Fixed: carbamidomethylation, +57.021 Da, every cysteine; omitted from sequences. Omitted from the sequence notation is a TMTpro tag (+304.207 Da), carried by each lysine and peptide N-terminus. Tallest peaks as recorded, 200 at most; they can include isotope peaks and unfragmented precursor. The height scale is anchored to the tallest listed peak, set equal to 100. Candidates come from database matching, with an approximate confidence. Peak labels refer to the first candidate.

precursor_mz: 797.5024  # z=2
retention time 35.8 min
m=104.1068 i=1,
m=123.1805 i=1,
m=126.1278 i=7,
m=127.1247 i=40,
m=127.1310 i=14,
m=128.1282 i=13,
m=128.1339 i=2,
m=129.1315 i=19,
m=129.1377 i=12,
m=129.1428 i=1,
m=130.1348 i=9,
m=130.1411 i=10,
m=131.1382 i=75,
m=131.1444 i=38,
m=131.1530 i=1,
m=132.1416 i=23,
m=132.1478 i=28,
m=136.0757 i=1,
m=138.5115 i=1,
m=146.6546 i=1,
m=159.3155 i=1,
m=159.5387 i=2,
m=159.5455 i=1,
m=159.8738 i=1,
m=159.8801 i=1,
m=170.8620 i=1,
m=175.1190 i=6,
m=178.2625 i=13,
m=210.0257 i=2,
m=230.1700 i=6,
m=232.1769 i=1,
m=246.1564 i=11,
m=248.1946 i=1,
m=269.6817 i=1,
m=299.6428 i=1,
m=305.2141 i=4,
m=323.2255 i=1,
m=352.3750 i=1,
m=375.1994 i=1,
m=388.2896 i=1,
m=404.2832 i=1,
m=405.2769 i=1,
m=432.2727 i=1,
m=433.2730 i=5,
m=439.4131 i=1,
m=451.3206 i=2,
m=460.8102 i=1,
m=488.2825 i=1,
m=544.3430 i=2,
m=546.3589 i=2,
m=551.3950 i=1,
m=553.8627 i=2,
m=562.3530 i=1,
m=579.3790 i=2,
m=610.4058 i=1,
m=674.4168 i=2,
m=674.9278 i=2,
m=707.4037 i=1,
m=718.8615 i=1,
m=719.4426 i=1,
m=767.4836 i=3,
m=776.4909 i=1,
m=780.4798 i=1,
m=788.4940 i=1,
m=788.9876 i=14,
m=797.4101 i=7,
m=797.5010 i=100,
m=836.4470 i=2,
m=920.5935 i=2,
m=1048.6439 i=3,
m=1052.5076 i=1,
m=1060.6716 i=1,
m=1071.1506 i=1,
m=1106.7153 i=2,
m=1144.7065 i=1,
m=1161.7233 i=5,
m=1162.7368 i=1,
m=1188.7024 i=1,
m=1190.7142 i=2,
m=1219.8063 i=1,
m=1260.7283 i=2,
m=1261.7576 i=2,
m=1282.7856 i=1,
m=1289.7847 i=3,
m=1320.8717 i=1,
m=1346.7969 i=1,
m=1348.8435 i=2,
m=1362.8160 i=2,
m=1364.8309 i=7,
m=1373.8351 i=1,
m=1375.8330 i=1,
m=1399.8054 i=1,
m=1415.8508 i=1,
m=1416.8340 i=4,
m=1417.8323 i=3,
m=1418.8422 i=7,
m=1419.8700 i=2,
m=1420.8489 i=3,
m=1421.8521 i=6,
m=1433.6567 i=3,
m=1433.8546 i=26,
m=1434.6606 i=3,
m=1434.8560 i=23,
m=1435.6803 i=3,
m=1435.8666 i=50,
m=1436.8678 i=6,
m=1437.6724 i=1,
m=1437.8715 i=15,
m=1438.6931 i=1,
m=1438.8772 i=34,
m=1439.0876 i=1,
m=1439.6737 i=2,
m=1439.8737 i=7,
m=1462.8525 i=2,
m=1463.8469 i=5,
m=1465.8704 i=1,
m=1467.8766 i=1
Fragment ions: 126.1278 -> reporter, 127.1247 -> reporter, 127.1310 -> reporter, 128.1282 -> reporter, 128.1339 -> reporter, 129.1315 -> reporter, 129.1377 -> reporter, 129.1428 -> reporter, 130.1348 -> reporter, 130.1411 -> reporter, 131.1382 -> reporter, 131.1444 -> reporter, 132.1416 -> reporter, 132.1478 -> reporter, 175.1190 -> y1, 246.1564 -> y2, 305.2141 -> intact tag, 375.1994 -> y3, 405.2769 -> a1, 433.2730 -> b1, 488.2825 -> y4, 546.3589 -> b2, 553.8627 -> b4(2+), 610.4058 -> b5(2+), 674.4168 -> b3, 674.9278 -> b6(2+), 788.4940 -> precursor-H2O(2+), 788.9876 -> precursor-NH3(2+), 797.5010 -> precursor(2+), 920.5935 -> y5, 1048.6439 -> y6, 1106.7153 -> b4, 1144.7065 -> y7-NH3, 1161.7233 -> y7, 1162.7368 -> y7 iso1, 1219.8063 -> b5, 1348.8435 -> b6, 1419.8700 -> b7
ID: QIQKLEAR 50%; alternatively QLQKLEAR 50%
Mass alone cannot separate the I and L versions.

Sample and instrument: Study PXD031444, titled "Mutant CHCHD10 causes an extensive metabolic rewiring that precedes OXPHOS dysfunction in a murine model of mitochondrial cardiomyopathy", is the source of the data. Source organism: Mus musculus. Experimental condition: material: heart. The sample was digested using trypsin. How were the spectra acquired? On Orbitrap Fusion Lumos, using HCD.